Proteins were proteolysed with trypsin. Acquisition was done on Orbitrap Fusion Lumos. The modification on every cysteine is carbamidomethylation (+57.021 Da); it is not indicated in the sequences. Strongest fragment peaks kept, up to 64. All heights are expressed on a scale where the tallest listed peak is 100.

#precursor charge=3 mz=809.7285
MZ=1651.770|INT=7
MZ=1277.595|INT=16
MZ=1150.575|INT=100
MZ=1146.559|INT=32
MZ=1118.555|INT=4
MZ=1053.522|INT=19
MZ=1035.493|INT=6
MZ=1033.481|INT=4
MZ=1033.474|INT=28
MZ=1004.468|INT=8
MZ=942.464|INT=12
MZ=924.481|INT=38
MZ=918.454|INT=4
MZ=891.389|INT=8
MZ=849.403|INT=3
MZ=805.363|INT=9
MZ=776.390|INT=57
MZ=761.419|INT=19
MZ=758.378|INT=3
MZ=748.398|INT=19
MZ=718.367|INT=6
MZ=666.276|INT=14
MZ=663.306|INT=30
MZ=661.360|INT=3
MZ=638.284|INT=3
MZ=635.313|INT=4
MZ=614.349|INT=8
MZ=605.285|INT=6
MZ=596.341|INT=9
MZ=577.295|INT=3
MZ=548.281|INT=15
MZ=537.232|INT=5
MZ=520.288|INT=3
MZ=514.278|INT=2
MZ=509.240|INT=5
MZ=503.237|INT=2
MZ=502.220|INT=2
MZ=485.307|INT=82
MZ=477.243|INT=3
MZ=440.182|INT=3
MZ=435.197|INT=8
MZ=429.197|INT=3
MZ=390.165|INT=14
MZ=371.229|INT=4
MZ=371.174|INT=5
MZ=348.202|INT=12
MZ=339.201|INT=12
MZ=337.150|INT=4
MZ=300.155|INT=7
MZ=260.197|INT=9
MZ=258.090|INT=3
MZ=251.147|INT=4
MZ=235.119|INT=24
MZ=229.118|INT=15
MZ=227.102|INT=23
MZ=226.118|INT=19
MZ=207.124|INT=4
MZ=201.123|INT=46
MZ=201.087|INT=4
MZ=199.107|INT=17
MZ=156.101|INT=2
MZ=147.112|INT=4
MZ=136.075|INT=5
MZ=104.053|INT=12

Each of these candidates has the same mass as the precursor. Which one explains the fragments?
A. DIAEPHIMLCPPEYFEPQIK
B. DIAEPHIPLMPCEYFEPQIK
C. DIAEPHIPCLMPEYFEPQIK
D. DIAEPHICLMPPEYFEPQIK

C, peptide DIAEPHIPCLMPEYFEPQIK.

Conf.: 0.99
Peak labels:
y1: 147.112
y2: 260.197
y4: 485.307
y5: 614.349
y6: 761.419
y7: 924.481
y8: 1053.522
y9: 1150.575
y13: 1651.770
b2: 229.118
b3: 300.155
b4: 429.197
b6: 663.306
b7: 776.390
b9: 1033.474
b10: 1146.559
b11: 1277.595
y3-NH3: 371.229
y5-H2O: 596.341
y15-H2O 2+: 942.464
b7-H2O: 758.378
a2: 201.123
a6: 635.313
a7: 748.398
EP-CO internal: 199.107
AE internal: 201.087
PH-CO internal: 207.124
PQ internal: 226.118
EP internal: 227.102
PH internal: 235.119
PC internal: 258.090
PQI internal: 339.201
PHI internal: 348.202
IPC internal: 371.174
PEY internal: 390.165
AEPH internal: 435.197
EYF internal: 440.182
EPHI internal: 477.243
PEYF internal: 537.232
PHIPC internal: 605.285
PEYFE internal: 666.276
PHIPCL internal: 718.367
imm(M): 104.053
imm(Y): 136.075